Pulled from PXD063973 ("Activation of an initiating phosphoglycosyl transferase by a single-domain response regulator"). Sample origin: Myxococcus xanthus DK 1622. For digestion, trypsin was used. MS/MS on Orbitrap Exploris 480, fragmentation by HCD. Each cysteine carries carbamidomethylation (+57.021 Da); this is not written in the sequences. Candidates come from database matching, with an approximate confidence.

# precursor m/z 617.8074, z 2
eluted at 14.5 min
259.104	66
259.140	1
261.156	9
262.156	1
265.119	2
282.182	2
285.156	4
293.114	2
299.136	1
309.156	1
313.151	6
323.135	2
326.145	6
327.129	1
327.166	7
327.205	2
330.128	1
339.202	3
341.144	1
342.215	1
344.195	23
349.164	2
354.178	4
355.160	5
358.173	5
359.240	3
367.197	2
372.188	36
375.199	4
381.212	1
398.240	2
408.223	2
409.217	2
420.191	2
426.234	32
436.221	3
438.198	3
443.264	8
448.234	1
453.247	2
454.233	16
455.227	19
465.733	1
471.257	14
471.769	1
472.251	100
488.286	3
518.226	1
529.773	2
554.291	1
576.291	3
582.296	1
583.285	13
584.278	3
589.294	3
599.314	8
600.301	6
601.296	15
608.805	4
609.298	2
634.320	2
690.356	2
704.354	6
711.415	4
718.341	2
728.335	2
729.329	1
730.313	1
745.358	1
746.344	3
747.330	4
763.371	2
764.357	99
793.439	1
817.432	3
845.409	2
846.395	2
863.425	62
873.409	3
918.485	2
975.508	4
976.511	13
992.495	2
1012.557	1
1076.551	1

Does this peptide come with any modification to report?
The answer is no.

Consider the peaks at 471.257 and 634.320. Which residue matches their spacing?
Spacing 163.063 -> tyrosine (Y), residue mass 163.063.

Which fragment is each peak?
261.156	y2+
375.199	y3+
472.251	y4+
601.296	y5+
764.357	y6+
863.425	y7+
976.511	y8+
259.104	b3+
372.188	b4+
471.257	b5+
634.320	b6+
358.173	y3-NH3+
455.227	y4-NH3+
583.285	y5-H2O+
747.330	y6-NH3+
845.409	y7-H2O+
846.395	y7-NH3+
354.178	b4-H2O+
355.160	b4-NH3+
453.247	b5-H2O+
454.233	b5-NH3+
745.358	b7-H2O+
344.195	a4+
443.264	a5+
608.805	parent-H2O++
609.298	parent-NH3++
265.119	int(YE-CO)
285.156	int(GNL)
293.114	int(YE)
323.135	int(EPN-H2O)
326.145	int(PNN)
327.205	int(NLV)
341.144	int(EPN)

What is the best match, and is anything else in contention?
SGNLVYEPNNK
P(correct): 99%
Lower-ranked matches: n/a